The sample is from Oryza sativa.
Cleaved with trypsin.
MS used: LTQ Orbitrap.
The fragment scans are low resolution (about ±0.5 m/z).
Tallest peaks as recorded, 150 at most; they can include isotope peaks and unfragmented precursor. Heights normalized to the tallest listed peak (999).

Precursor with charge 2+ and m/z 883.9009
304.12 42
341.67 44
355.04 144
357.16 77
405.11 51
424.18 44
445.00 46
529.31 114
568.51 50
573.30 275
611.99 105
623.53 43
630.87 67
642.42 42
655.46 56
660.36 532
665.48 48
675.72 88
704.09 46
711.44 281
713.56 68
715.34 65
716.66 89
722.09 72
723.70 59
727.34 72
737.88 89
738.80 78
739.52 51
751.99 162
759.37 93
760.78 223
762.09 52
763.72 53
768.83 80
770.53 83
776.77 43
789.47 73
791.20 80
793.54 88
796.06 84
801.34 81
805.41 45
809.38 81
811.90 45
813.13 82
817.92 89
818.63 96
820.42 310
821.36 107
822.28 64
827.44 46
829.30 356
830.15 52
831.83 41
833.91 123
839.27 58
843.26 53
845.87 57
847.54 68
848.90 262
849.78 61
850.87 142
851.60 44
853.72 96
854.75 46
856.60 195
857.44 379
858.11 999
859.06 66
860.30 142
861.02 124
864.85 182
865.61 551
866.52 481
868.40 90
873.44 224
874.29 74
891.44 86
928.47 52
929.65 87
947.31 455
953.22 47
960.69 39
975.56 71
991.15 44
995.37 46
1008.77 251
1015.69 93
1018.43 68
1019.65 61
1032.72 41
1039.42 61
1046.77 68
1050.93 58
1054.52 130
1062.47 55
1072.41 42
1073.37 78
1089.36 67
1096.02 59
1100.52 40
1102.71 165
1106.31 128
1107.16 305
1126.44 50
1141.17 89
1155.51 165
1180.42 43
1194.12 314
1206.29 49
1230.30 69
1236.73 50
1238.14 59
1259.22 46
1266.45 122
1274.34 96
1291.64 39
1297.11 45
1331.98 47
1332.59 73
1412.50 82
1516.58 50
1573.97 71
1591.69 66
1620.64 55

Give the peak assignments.
304.12 -> y2 | 405.11 -> y3 | 573.30 -> y5 | 660.36 -> y6 | 820.42 -> y7 | 891.44 -> y8 | 1054.52 -> y9 | 1155.51 -> y10 | 1412.50 -> y12 | 355.04 -> b3 | 947.31 -> b8 | 1291.64 -> b11 | 642.42 -> y6-H2O | 873.44 -> y8-H2O | 1266.45 -> y11-H2O | 821.36 -> y7 iso1

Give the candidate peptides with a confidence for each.
1) [Acetyl]-AQLQETYAC[Carbamidomethyl]SPATER (0.99)

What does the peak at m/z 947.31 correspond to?
The peak at m/z 947.31 is the ion b8, which here means the first 8 residues (AQLQETYA), charge 1+.